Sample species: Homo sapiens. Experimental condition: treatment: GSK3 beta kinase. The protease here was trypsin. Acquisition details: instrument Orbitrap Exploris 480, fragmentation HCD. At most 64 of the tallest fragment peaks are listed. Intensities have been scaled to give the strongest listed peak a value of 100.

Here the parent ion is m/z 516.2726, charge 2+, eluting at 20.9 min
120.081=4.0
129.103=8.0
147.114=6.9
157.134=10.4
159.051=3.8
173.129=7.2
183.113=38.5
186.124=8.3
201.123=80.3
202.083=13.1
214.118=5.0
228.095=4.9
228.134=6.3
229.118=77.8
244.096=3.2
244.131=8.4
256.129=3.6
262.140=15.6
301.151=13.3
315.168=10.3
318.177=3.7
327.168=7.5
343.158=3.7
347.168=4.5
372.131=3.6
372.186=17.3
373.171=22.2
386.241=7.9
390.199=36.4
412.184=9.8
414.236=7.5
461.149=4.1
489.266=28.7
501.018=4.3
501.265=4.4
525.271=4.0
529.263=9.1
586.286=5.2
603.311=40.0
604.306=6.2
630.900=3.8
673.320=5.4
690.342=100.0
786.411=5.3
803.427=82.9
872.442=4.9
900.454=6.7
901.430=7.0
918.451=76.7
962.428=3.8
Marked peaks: {"y1": 147.114, "y2": 262.140, "y3": 390.199, "y4": 489.266, "y5": 603.311, "y6": 690.342, "y7": 803.427, "y8": 918.451, "b2": 229.118, "y1-H2O": 129.103, "y2-H2O": 244.131, "y3-H2O": 372.186, "y3-NH3": 373.171, "y5-NH3": 586.286, "y6-NH3": 673.320, "y8-NH3": 901.430, "b5-H2O": 525.271, "a2": 201.123, "int. NV-CO": 186.124, "int. SN": 202.083, "int. NV": 214.118, "int. VQ": 228.134, "int. SNV": 301.151, "int. LSN": 315.168, "int. LSNV": 414.236}
Proposed sequence: LDLSNVQS[+27.9949]K
How sure: 90%
Mods: formylation on S8
Elemental formula: C43H74N12O17
Theoretical neutral mass: 1030.5295 Da
Backbone bonds with an ion: 8 of 8
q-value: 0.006
Protein's organism: Homo sapiens
Precursor neutral mass: 1030.531 Da
Stretches of unproven order: none